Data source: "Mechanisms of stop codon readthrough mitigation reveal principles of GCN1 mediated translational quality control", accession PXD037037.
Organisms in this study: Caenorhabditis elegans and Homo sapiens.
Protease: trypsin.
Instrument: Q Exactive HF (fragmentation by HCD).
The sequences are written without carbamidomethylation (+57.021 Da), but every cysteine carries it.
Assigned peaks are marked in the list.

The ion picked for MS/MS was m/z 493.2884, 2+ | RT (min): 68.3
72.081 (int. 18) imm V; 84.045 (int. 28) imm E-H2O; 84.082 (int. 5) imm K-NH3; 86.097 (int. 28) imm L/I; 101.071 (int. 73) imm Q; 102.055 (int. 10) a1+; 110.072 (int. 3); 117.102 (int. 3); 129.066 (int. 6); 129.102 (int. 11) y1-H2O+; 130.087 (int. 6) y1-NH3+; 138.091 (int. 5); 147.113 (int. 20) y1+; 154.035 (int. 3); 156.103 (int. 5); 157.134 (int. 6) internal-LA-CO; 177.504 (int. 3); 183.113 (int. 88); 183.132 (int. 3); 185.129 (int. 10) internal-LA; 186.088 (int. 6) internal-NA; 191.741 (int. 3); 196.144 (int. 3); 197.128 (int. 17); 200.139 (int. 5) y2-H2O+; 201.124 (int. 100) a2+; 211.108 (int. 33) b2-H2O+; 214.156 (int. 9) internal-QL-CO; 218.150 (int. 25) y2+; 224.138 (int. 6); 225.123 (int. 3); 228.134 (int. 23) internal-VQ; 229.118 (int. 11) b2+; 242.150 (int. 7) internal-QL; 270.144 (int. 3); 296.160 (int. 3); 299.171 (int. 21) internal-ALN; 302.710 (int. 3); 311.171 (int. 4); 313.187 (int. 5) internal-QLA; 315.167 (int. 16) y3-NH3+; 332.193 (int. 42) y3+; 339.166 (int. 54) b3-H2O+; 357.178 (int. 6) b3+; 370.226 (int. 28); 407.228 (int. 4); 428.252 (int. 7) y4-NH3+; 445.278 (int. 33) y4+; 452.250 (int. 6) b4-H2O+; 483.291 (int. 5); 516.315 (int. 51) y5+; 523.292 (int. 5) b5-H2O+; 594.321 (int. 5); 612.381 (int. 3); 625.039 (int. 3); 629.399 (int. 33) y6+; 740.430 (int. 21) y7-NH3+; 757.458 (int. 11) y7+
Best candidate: EVQLALNAK
Certainty: confident, 99%
PTMs: none | Formula: C43H76N12O14 | Cleavages seen: 7 of 8 | Measured neutral mass: 984.562 Da | Order not shown by the fragments: E1-V2